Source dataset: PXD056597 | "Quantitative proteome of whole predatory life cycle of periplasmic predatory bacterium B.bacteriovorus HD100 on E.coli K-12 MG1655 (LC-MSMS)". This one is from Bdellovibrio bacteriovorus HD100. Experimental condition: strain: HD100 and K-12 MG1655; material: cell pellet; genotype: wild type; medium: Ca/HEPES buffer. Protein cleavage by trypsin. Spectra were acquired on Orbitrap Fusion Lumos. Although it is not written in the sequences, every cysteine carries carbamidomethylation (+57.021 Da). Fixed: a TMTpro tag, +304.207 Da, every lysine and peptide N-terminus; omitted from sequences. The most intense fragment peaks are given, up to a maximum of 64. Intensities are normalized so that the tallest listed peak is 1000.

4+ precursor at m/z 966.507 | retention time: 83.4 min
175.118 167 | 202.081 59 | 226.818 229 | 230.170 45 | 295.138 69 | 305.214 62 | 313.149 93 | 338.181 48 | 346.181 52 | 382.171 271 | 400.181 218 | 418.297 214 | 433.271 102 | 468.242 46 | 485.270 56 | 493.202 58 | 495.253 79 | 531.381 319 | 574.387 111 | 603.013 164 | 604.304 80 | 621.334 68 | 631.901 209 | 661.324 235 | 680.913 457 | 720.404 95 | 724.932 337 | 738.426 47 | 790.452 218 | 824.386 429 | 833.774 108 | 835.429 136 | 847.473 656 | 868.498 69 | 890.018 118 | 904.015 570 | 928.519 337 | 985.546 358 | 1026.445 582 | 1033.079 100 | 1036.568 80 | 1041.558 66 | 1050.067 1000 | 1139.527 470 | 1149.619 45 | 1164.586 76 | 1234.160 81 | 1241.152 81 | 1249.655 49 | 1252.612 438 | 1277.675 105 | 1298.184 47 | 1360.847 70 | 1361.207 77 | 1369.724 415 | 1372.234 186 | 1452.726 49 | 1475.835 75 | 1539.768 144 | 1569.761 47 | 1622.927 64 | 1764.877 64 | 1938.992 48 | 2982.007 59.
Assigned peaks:
| m/z | ion |
|---|---|
| 175.118 | y1 |
| 202.081 | internal NS |
| 295.138 | internal PTN-H2O |
| 305.214 | cleaved tag |
| 313.149 | internal PTN |
| 400.181 | internal PTNS |
| 418.297 | b1 |
| 531.381 | b2 |
| 574.387 | b5(2+) |
| 604.304 | y5 |
| 631.901 | b6(2+) |
| 661.324 | y6 |
| 724.932 | b8(2+) |
| 790.452 | b9(2+) |
| 824.386 | y7 |
| 847.473 | b10(2+) |
| 904.015 | b11(2+) |
| 985.546 | b12(2+) |
| 1026.445 | y9 |
| 1041.558 | b13-NH3(2+) |
| 1050.067 | b13(2+) |
| 1139.527 | y10 |
| 1241.152 | b17-NH3(2+) |
| 1249.655 | b17(2+) |
| 1252.612 | y11 |
| 1452.726 | y13 |
| 1764.877 | y16 |
Top hit: ILPSKDGEMNIYEPTNSIIISDYGSNIDR
How sure: almost certain
Modified residues: only the fixed ones
Chemical formula: C157[13C]14H274N38[15N]4O56S
Calculated mass: 3861.9956 Da
Matched intensity: 63%
Cleavages seen: 19 of 28
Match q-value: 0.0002
Protein: General secretion pathway protein D (gspD, Q6MMM9)
Protein positions: 220-248
Order not shown by the fragments: P3-K5, G7-E8, P14-N16, S21-D22, S25-D28
Probable co-eluting peptide: QGMVDESLLFDKPATSLIGNR (3+), giving y3 346.181, b3 621.334, b4 720.404, b5 835.429, y9 928.519, b8 1164.586, b9 1277.675, b11 1539.768